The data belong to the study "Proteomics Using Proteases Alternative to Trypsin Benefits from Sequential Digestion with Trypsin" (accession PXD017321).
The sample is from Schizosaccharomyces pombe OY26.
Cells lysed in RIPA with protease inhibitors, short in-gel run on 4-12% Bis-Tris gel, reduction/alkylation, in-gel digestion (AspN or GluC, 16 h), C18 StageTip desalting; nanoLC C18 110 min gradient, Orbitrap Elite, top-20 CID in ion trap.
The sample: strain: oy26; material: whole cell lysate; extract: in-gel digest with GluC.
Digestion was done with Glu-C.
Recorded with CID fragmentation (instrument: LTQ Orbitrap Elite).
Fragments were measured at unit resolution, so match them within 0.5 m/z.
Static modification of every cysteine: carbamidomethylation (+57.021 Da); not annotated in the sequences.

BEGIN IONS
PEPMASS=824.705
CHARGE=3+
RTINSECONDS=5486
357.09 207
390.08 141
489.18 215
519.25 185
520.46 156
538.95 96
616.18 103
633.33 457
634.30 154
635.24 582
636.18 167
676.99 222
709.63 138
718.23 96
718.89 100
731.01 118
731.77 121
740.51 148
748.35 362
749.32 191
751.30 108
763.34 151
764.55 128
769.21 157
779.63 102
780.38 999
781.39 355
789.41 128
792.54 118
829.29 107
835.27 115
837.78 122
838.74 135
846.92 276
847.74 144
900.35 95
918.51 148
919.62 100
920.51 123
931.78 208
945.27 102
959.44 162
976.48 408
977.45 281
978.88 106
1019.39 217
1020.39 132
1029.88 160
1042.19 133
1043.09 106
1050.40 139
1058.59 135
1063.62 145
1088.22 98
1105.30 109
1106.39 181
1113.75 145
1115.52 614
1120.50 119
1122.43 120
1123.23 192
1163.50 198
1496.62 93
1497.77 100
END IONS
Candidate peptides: {"(+26.02)-AMQYDLSTTGGNSGSPVFNEKNE": 0.85}
Modified residues: an acetaldehyde adduct on the N-terminus
Calculated monoisotopic mass: 2471.0911 Da
Bond coverage: 15 of 22
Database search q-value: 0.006
Source protein: Glutamyl endopeptidase (sspA, P0C1U8)
Fragment assignments: {"y3": 390.08, "y4": 519.25, "y5": 633.33, "y6": 780.38, "y8": 976.48, "y9": 1063.62, "y10": 1120.50, "y14++": 718.23, "y15++": 769.21, "y20++": 1058.59, "y21++": 1122.43, "b3": 357.09, "b5": 635.24, "b6": 748.35, "b7": 835.27, "b13++": 676.99, "b15": 1496.62, "b17++": 846.92, "b18++": 920.51, "b20++": 1042.19, "b22++": 1163.50, "y6-NH3": 763.34, "y8-NH3": 959.44, "b8-H2O": 918.51, "b9-H2O": 1019.39, "y5 isotope": 634.30, "b5 isotope": 636.18, "b6 isotope": 749.32, "y6 isotope": 781.39, "b9-H2O isotope": 1020.39, "b15 isotope": 1497.77}